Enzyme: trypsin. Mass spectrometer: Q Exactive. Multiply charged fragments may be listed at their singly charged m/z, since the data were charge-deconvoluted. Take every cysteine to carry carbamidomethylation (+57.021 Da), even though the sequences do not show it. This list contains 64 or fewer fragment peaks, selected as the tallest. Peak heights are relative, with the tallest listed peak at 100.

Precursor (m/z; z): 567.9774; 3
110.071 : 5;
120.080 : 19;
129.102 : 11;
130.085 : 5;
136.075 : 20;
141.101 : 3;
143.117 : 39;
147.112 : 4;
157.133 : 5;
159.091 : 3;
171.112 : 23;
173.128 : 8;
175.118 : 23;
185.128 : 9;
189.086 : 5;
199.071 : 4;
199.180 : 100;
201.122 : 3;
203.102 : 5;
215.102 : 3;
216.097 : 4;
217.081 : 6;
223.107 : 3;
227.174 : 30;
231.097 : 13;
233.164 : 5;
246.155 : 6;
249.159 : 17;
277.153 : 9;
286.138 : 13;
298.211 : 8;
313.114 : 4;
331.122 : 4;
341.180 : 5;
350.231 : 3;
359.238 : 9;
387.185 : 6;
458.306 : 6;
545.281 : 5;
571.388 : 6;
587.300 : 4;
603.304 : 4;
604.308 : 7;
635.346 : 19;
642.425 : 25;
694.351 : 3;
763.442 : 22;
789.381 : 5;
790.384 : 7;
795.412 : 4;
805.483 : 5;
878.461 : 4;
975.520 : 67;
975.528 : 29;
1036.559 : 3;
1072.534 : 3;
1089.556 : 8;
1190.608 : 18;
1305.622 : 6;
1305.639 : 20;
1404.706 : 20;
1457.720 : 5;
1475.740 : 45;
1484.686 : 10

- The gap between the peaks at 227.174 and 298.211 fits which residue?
  For a gap of 71.037, the match is alanine (A), with residue mass 71.037.

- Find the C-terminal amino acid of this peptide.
  Arginine, symbol R.

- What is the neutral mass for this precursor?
  Evaluating 3 × (m/z − 1.00728) gives 1700.910 Da.

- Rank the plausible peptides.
  IIAVDTNPDKFELAR (prob. 0.99)

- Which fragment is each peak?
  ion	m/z
y1	175.118
y2	246.155
y3	359.238
y5	635.346
y6	763.442
y7	878.461
y8	975.528
y9	1089.556
y9++	545.281
y10	1190.608
y11	1305.639
y12	1404.706
y13	1475.740
b2	227.174
b3	298.211
y9-NH3	1072.534
y10-NH3++	587.300
y13-H2O	1457.720
a2	199.180
int. AV-CO	143.117
int. IA-CO	157.133
int. AV	171.112
int. IA	185.128
int. DT-CO	189.086
int. DT-H2O	199.071
int. VD	215.102
int. TN	216.097
int. DT	217.081
int. AVD	286.138
int. DTN-H2O	313.114
int. DTN	331.122
int. PDK	341.180
int. AVDT	387.185
Imm-F	120.080

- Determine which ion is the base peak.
  m/z 199.180 = a2; the first 2 residues (II), charge 1+, minus CO.

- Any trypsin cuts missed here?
  1 found, after K10.

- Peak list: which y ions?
  y1, y2, y3, y5, y6, y7, y8, y9, y10, y11, y12 and y13.

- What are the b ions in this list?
  b2 and b3.